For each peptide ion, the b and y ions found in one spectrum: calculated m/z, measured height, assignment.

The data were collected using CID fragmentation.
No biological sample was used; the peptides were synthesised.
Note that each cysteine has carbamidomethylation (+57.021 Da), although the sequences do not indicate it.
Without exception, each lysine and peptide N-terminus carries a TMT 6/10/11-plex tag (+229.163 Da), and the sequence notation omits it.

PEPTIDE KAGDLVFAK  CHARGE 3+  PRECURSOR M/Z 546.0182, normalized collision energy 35
294.2177: 10 (b1++);
329.7362: 10 (b2++);
358.2470: 20 (b3++);
376.2757: 110 (y1);
415.7604: 999 (b4++);
447.3128: 140 (y2);
472.3025: 300 (b5++);
489.7947: 30 (y7++);
521.8367: 450 (b6++);
525.3133: 40 (y8++);
587.4281: 10 (b1);
594.3813: 300 (y3);
595.3709: 220 (b7++);
630.8895: 70 (b8++);
693.4497: 90 (y4);
806.5338: 240 (y5);
830.5136: 20 (b4);
943.5977: 10 (b5);
1042.6661: 20 (b6)

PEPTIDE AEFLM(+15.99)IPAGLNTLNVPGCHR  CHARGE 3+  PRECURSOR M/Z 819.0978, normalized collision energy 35
301.2073: 10 (b1);
312.1779: 20 (y2);
313.6450: 10 (y5++);
430.2499: 20 (b2);
472.2085: 20 (y3);
476.7427: 10 (y8++);
527.2665: 20 (y9++);
529.2300: 40 (y4);
577.3184: 50 (b3);
584.2880: 20 (y10++);
626.2827: 999 (y5);
640.8300: 20 (y11++);
669.3408: 20 (y12++);
690.4024: 120 (b4);
704.8593: 10 (y13++);
725.3511: 150 (y6);
753.3857: 350 (y14++);
837.4378: 220 (b5);
839.3941: 300 (y7);
883.4454: 120 (y16++);
950.5219: 699 (b6);
952.4781: 170 (y8);
1013.5217: 20 (y18++);
1047.5746: 10 (b7);
1053.5259: 70 (y9);
1078.0430: 10 (y19++);
1118.6117: 100 (b8);
1141.0872: 40 (b19++);
1167.5687: 110 (y10);
1175.6332: 60 (b9);
1280.6528: 20 (y11);
1288.7173: 90 (b10);
1337.6743: 20 (y12);
1402.7601: 30 (b11);
1408.7114: 10 (y13);
1503.8079: 10 (b12);
1505.7642: 60 (y14)

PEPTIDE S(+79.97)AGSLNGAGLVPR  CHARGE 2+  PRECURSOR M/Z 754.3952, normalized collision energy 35
272.1717: 290 (y2);
335.2057: 20 (y7++);
371.2401: 180 (y3);
397.1686: 220 (b1);
448.7693: 20 (y9++);
468.2057: 70 (b2);
484.3242: 40 (y4);
492.2853: 10 (y10++);
520.7960: 30 (y11++);
525.2272: 120 (b3);
541.3456: 190 (y5);
556.3146: 20 (y12++);
612.2592: 120 (b4);
669.4042: 999 (y7);
725.3433: 180 (b5);
783.4471: 240 (y8);
839.3862: 140 (b6);
896.4077: 250 (b7);
967.4448: 110 (b8);
983.5632: 160 (y10);
1024.4662: 60 (b9);
1040.5847: 300 (y11);
1111.6218: 450 (y12);
1137.5503: 170 (b10);
1236.6187: 470 (b11);
1333.6715: 50 (b12)

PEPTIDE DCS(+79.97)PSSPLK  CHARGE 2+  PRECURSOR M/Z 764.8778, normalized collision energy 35
345.1971: 110 (b1);
376.2757: 110 (y1);
489.3598: 20 (y2);
505.2278: 40 (b2);
586.4125: 340 (y3);
592.7828: 30 (y8++);
672.2261: 40 (b3);
673.4446: 160 (y4);
856.3110: 50 (b5);
857.5294: 999 (y6);
1153.4799: 40 (b8);
1184.5583: 40 (y8)

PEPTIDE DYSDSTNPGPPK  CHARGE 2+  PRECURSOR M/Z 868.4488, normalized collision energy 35
345.1971: 90 (b1);
376.2757: 180 (y1);
473.3285: 90 (y2);
508.2605: 50 (b2);
570.3813: 430 (y3);
571.3062: 60 (y9++);
595.2925: 40 (b3);
627.4027: 140 (y4);
710.3195: 619 (b4);
724.4555: 999 (y5);
797.3515: 70 (b5);
838.4984: 100 (y6);
898.3992: 80 (b6);
939.5461: 40 (y7);
1012.4421: 759 (b7);
1026.5781: 400 (y8);
1109.4949: 60 (b8);
1141.6051: 40 (y9);
1166.5164: 270 (b9);
1228.6371: 50 (y10);
1263.5691: 30 (b10);
1391.7004: 60 (y11)

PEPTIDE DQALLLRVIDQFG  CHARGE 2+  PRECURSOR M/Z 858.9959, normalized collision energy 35
345.1971: 50 (b1);
473.2557: 20 (b2);
520.3267: 40 (b7++);
544.2928: 40 (b3);
569.8609: 30 (b8++);
626.4030: 70 (b9++);
657.3769: 60 (b4);
678.3457: 20 (y6);
683.9164: 999 (b10++);
686.9010: 20 (y12++);
747.9457: 190 (b11++);
770.4610: 90 (b5);
821.4799: 210 (b12++);
834.4468: 40 (y7);
883.5450: 30 (b6);
947.5309: 20 (y8);
1039.6461: 10 (b7);
1060.6150: 30 (y9);
1138.7146: 10 (b8);
1173.6990: 30 (y10);
1244.7361: 20 (y11);
1251.7986: 20 (b9);
1366.8256: 10 (b10);
1372.7947: 50 (y12)

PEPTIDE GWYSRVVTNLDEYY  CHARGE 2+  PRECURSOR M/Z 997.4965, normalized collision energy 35
473.2710: 20 (b2);
589.8296: 20 (b8++);
636.3343: 30 (b3);
646.8511: 110 (b9++);
703.3931: 50 (b10++);
723.3663: 10 (b4);
760.9066: 999 (b11++);
816.3410: 10 (y6);
825.4279: 689 (b12++);
879.4675: 30 (b5);
906.9595: 200 (b13++);
978.5359: 10 (b6);
1077.6042: 80 (b7);
1178.6520: 30 (b8);
1271.6266: 10 (y10);
1292.6949: 30 (b9);
1358.6587: 20 (y11);
1405.7789: 20 (b10);
1520.8059: 30 (b11);
1521.7220: 40 (y12);
1649.8485: 30 (b12);
1707.8013: 10 (y13)

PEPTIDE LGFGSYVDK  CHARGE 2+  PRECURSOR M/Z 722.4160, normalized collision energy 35
343.2543: 170 (b1);
376.2757: 869 (y1);
377.2209: 70 (y4++);
400.2757: 80 (b2);
491.3027: 170 (y2);
547.3442: 180 (b3);
590.3711: 150 (y3);
604.3656: 120 (b4);
691.3976: 110 (b5);
753.4344: 100 (y4);
840.4664: 190 (y5);
854.4610: 110 (b6);
897.4879: 190 (y6);
953.5294: 170 (b7);
1044.5563: 80 (y7);
1068.5563: 999 (b8);
1101.5778: 380 (y8)

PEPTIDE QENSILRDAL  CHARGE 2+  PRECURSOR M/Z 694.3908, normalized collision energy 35
358.2288: 60 (b1);
474.2671: 30 (y4);
487.2714: 110 (b2);
535.8114: 110 (b7++);
587.3511: 40 (y5);
593.3249: 999 (b8++);
601.3143: 40 (b3);
628.8434: 170 (b9++);
688.3463: 40 (b4);
700.4352: 10 (y6);
787.4672: 40 (y7);
801.4304: 200 (b5);
901.5101: 140 (y8);
914.5145: 110 (b6);
1030.5527: 90 (y9)

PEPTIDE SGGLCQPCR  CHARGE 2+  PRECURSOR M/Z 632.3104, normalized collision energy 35
317.2022: 110 (b1);
335.1496: 20 (y2);
374.2237: 60 (b2);
431.2452: 120 (b3);
432.2024: 370 (y3);
445.7022: 20 (y7++);
544.3292: 300 (b4);
560.2609: 100 (y4);
704.3599: 300 (b5);
720.2916: 110 (y5);
832.4185: 999 (b6);
833.3757: 390 (y6);
890.3971: 70 (y7);
929.4712: 20 (b7);
947.4186: 230 (y8);
1089.5018: 170 (b8)

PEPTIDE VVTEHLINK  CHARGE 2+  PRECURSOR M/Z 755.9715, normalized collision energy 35
329.2386: 549 (b1);
376.2757: 330 (y1);
398.2318: 20 (b5++);
427.2765: 40 (y5++);
428.3070: 490 (b2);
454.7738: 40 (b6++);
490.3187: 849 (y2);
491.7978: 160 (y6++);
511.3158: 40 (b7++);
529.3547: 310 (b3);
542.3217: 20 (y7++);
568.3373: 20 (b8++);
591.8558: 170 (y8++);
603.4027: 889 (y3);
658.3973: 909 (b4);
716.4868: 689 (y4);
795.4562: 729 (b5);
853.5457: 999 (y5);
908.5403: 779 (b6);
982.5883: 310 (y6);
1021.6243: 569 (b7);
1083.6360: 749 (y7);
1135.6672: 240 (b8);
1182.7043: 699 (y8)

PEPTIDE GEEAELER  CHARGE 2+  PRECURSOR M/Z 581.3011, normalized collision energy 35
175.1190: 190 (y1);
287.1917: 90 (b1);
304.1616: 30 (y2);
416.2343: 210 (b2);
417.2456: 559 (y3);
545.2769: 400 (b3);
546.2882: 90 (y4);
616.3140: 190 (b4);
617.3253: 400 (y5);
745.3566: 999 (b5);
746.3679: 410 (y6);
858.4406: 400 (b6);
875.4105: 40 (y7);
987.4832: 699 (b7)

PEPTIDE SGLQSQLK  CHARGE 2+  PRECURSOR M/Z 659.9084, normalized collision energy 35
317.2022: 210 (b1);
374.2237: 310 (b2);
376.2757: 869 (y1);
473.3002: 50 (y6++);
487.3078: 579 (b3);
489.3598: 549 (y2);
501.8109: 10 (y7++);
615.3663: 859 (b4);
617.4184: 420 (y3);
702.3984: 250 (b5);
704.4504: 999 (y4);
830.4570: 629 (b6);
832.5090: 569 (y5);
943.5410: 589 (b7);
945.5930: 200 (y6);
1002.6145: 420 (y7)